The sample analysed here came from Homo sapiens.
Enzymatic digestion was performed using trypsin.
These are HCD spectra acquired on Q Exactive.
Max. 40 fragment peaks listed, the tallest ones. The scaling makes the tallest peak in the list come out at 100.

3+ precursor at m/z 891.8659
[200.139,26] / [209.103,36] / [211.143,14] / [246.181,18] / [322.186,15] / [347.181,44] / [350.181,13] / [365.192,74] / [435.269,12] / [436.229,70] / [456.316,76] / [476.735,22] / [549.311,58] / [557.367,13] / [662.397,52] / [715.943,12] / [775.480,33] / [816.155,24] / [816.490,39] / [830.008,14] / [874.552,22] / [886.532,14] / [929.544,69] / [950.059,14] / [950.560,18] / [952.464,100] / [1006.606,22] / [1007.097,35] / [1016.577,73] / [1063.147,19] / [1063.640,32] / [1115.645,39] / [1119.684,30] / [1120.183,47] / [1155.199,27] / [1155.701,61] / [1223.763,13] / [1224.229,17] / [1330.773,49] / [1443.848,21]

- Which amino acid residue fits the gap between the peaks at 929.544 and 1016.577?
  It works out to 87.033, which fits serine (S) (residue mass 87.032).

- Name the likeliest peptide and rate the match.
    NLHALILVNNKISKVSPGAFTPLVK (0.99)

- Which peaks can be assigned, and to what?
  - a2+, 200.139
- internal-HA, 209.103
- internal-PL, 211.143
- y2+, 246.181
- internal-LHA, 322.186
- b3-H2O+, 347.181
- b3+, 365.192
- internal-LHAL, 435.269
- b4+, 436.229
- y4+, 456.316
- b5+, 549.311
- y5+, 557.367
- b6+, 662.397
- b7+, 775.480
- y23+++, 816.155
- y23+++ M+1, 816.490
- b8+, 874.552
- y9+, 929.544
- b18++, 950.059
- b18++ M+1, 950.560
- y19++, 1006.606
- y10+, 1016.577
- y20++, 1063.147
- y20++ M+1, 1063.640
- y11+, 1115.645
- y21++, 1119.684
- y21++ M+1, 1120.183
- y22++, 1155.199
- y22++ M+1, 1155.701
- y13+, 1330.773
- y14+, 1443.848